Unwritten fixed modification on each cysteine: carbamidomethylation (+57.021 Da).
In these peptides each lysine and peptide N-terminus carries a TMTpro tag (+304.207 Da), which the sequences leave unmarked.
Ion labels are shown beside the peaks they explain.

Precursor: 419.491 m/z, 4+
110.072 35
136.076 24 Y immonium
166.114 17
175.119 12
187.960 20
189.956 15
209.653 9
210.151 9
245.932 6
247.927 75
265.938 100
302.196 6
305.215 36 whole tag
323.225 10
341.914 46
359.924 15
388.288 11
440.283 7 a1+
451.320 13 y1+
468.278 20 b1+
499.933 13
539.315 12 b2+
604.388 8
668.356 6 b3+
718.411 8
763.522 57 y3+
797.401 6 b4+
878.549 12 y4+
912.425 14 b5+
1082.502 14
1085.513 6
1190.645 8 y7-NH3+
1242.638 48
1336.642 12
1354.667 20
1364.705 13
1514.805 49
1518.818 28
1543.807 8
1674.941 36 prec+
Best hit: YAEEDRRK (99%)
Modified residues: only the fixed ones
Molecular formula: C60[13C]14H121N17[15N]4O22
Monoisotopic mass: 1673.9346 Da
Matched intensity: 29%
Bond coverage: 6 of 7
Protein: Stress-70 protein, mitochondrial (HSPA9, A0A9F2RE77)
Position in protein: 337-344
Protein's organism: Python bivittatus
Neutral mass: 1673.935 Da
Order not fixed by the main ion series: none

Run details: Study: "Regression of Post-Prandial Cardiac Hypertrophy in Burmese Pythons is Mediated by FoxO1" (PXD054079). This one is from Python bivittatus. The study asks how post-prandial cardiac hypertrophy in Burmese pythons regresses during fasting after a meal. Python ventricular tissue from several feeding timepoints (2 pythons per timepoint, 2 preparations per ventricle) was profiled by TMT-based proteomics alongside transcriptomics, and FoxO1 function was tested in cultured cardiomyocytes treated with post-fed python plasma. The sample: material: heart ventricle tissue; mixed: pooled feeding timepoints (TMT multiplex). For digestion, trypsin was used. The instrument in this experiment was Q Exactive HF-X. Processing: isotope clusters collapsed and converted to charge 1; other peaks left as measured.